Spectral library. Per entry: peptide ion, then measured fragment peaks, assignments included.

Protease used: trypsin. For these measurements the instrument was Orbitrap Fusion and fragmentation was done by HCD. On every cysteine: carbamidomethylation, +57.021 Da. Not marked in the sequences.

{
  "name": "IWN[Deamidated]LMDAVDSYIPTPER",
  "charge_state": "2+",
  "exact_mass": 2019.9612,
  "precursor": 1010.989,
  "mass": [159.09, 166.09, 169.10, 173.46, 173.47, 175.12, 179.65, 183.15, 187.09, 197.13, 201.12, 210.09, 213.16, 228.13, 229.12, 230.08, 243.13, 244.11, 258.16, 263.14, 270.14, 286.14, 286.15, 300.15, 312.16, 316.13, 327.14, 328.18, 345.16, 360.16, 398.22, 401.21, 415.20, 426.21, 429.21, 528.28, 571.32, 579.36, 599.31, 604.33, 612.67, 712.40, 774.35, 789.35, 845.38, 930.44, 962.49, 1077.52, 1082.54, 1122.48, 1176.59, 1181.60, 1235.71, 1247.62, 1303.73, 1362.65, 1406.74, 1493.69, 1494.69, 1496.70, 1577.69, 1578.70, 1606.77, 1735.82],
  "relInt": [14, 8, 9, 88, 13, 21, 7, 8, 13, 13, 13, 15, 8, 10, 7, 8, 14, 37, 24, 9, 8, 11, 61, 7, 9, 19, 45, 8, 31, 7, 7, 21, 39, 19, 14, 13, 10, 16, 100, 13, 7, 14, 9, 8, 11, 11, 37, 40, 9, 10, 17, 12, 16, 25, 11, 31, 9, 24, 27, 10, 39, 48, 14, 14],
  "assignment": ["imm W", "", "", "", "", "y1+", "", "", "", "", "", "", "", "", "", "", "", "", "", "", "", "internal-DAV", "", "", "", "", "", "", "", "internal-N[Deamidated]LM", "", "y3+", "b3+", "", "", "b4+", "", "", "y5+", "", "", "y6+", "b6+", "", "b7+", "", "y8+", "y9+", "", "", "y10+", "", "", "y11+", "", "y12+", "", "y13+", "y13+ isotope", "", "", "", "y14+", ""]
}
Chance of being right: 95%